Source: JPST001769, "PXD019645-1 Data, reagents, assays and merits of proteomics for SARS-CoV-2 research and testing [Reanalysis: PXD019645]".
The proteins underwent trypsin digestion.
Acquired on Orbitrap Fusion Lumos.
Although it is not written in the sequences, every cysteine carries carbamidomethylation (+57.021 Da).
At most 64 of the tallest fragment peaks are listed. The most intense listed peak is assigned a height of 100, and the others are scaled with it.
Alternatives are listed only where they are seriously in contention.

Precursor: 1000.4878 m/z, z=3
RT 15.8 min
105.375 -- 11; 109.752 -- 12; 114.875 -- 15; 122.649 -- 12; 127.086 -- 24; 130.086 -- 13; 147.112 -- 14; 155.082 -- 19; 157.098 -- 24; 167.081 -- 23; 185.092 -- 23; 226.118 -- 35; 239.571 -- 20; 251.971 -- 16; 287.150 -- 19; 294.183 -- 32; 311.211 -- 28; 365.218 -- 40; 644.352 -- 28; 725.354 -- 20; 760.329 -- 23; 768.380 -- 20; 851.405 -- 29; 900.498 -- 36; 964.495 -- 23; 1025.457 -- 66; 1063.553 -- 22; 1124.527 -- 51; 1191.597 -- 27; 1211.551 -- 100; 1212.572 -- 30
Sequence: GPALDLM[+15.9949]HIVQADNPSISVEECLEAFK, highly likely, 90%
Mods: oxidation on M7 | Precursor neutral mass: 2998.442 Da | Residues the ladder does not order: G1-P2, L4-H8, A12-I17, E20-E24
What each peak is: 147.112: y1+; 294.183: y2+; 365.218: y3+; 1025.457: y8+; 1124.527: y9+; 1211.551: y10+; 155.082: b2+; 226.118: b3+; 851.405: b8+; 964.495: b9+; 1063.553: b10+; 1191.597: b11+; 130.086: y1-NH3+; 127.086: a2+; 157.098: int(PS-CO); 167.081: int(PS-H2O); 185.092: int(PS)